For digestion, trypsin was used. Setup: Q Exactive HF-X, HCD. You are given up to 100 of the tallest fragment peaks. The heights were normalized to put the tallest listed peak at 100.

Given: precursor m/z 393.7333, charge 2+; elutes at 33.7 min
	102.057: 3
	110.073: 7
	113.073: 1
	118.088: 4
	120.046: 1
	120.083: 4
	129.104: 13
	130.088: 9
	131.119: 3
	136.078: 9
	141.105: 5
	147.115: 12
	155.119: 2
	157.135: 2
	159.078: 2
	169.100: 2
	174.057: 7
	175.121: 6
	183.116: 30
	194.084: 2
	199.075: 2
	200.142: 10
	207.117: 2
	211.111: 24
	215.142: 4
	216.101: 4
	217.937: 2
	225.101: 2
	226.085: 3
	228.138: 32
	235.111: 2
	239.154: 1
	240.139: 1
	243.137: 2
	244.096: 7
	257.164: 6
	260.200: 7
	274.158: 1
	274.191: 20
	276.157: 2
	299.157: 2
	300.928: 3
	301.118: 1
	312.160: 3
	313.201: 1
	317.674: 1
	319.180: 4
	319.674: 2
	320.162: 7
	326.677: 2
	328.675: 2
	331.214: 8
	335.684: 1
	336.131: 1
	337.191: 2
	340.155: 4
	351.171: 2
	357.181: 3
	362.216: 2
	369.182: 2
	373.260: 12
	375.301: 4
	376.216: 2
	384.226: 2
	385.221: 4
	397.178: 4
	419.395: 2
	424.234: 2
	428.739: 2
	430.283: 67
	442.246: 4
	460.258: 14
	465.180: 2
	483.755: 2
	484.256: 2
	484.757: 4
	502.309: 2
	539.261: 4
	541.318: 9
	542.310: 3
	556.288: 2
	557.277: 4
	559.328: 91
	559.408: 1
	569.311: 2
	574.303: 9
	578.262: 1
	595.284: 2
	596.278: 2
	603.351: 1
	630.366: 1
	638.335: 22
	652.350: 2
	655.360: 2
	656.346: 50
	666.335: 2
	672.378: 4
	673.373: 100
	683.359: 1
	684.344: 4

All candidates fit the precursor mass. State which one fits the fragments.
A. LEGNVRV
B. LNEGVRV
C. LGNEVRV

The answer is B. In terms of matched b and y ions, the counts are 6 for A, 9 for B and 5 for C.

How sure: 99%
Labelled peaks: y1 (118.088); y2 (274.191); y3 (373.260); y4 (430.283); y5 (559.328); y6 (673.373); y6(2+) (337.191); b2 (228.138); b3 (357.181); y2-17 (257.164); y5-18 (541.318); y6-18 (655.360); y6-17 (656.346); y6-17(2+) (328.675); b2-17 (211.111); b3-17 (340.155); b4-17 (397.178); b6-17 (652.350); b6-17(2+) (326.677); a2 (200.142); parent-17(2+) (385.221); int NE-28 (216.101); int NE-18 (226.085); int NE (244.096); int NEG (301.118); int GVR (313.201); int EGVR (442.246); Imm-E (102.057)